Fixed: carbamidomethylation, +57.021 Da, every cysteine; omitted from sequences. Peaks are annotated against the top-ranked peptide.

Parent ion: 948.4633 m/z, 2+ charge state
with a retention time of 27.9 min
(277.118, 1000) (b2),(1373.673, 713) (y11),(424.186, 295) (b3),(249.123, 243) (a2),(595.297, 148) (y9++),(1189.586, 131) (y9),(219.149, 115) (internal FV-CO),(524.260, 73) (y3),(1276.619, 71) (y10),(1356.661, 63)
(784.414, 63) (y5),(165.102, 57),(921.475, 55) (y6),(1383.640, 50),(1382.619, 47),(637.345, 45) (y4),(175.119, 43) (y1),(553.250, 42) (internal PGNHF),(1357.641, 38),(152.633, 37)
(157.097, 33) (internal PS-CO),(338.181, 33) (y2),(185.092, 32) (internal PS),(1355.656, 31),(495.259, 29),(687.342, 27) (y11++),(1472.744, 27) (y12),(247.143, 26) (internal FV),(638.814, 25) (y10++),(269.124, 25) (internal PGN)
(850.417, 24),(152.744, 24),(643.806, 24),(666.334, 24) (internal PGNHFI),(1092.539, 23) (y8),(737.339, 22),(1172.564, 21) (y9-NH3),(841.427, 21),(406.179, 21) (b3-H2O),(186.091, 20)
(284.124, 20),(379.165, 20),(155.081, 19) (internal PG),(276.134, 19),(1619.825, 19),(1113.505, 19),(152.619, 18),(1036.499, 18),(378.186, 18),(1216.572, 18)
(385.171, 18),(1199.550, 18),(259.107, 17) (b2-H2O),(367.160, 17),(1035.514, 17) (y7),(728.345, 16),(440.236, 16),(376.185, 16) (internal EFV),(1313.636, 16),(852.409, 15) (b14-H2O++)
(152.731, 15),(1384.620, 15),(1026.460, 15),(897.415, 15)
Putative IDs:
1. FEFVPSPGNHFIWYR, very high
Molecular formula: C94H122N22O21
Monoisotopic mass: 1894.9155 Da
Mass error: -1.8 ppm
Intensity explained: 81%
Source protein: Mitochondrial chaperone BCS1 (BCS1L, Q9Y276)
Residues: 95-109
Observed mass: 1894.912 Da
Order not fixed by the main ion series: F1-E2

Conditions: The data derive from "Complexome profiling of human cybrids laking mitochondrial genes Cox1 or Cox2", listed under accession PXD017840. The origin of the sample is Homo sapiens. Conditions of this sample: run type: fraction series; strain: 143B osteosarcoma-derived cybrid; genotype: lacking mitochondrial MT-CO1 (Cox1); extract: blue-native gel slice, in-gel tryptic digest; fraction: 30. The proteins had been digested by trypsin. These are HCD spectra acquired on Q Exactive.